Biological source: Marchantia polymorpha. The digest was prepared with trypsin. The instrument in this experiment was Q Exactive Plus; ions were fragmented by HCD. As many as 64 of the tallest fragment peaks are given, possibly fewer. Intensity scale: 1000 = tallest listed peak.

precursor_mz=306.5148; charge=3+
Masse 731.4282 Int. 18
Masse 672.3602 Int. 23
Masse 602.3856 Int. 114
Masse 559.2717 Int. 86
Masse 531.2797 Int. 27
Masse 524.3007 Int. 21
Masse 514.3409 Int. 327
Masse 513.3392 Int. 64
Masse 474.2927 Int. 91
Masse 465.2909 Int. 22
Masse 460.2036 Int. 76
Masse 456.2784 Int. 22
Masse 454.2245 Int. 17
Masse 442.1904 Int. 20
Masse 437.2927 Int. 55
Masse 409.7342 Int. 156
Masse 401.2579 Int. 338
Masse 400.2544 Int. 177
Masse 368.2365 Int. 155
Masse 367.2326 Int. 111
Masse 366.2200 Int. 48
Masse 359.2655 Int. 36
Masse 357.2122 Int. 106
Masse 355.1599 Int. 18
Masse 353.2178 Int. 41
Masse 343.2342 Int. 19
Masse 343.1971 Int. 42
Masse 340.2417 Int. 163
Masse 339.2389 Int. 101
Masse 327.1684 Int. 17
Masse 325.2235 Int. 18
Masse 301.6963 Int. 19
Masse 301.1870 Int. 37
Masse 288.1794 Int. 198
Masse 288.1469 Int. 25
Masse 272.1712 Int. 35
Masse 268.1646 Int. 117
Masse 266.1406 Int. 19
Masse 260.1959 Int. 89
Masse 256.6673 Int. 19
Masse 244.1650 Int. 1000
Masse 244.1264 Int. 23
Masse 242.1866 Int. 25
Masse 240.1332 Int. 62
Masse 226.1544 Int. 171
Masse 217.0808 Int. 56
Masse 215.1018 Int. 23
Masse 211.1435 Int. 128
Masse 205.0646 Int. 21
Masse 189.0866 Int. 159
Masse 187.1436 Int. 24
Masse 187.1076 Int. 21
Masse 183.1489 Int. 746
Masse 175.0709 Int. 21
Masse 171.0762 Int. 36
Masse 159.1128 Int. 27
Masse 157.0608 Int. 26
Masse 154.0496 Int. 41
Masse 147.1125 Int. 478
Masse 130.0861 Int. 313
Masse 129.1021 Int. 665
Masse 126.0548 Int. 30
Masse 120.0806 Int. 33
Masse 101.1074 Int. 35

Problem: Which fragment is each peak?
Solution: {"129.1021": "y1-H2O", "147.1125": "y1", "130.0861": "y1-NH3", "409.7342": "y7++", "602.3856": "y5", "357.2122": "y6-H2O++", "474.2927": "y4", "260.1959": "y2", "559.2717": "b5", "460.2036": "internal SEKD", "366.2200": "y6++", "343.1971": "internal KDV", "359.2655": "y3", "101.1074": "imm K", "531.2797": "a5", "159.1128": "a2", "242.1866": "y2-H2O", "456.2784": "y4-H2O", "187.1076": "b2", "301.6963": "y5++", "731.4282": "y6"}

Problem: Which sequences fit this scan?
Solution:
  VSEKDVLK | high, 99%

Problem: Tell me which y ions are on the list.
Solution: y1, y2, y3, y4, y5, y6 and y7.

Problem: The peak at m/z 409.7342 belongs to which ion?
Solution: Identity of m/z 409.7342: y7++ - the last 7 residues (SEKDVLK), charge 2+.

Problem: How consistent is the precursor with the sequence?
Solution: The computed m/z is 306.5149; the error is therefore -0.4 ppm.

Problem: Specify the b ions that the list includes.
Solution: b2 and b5.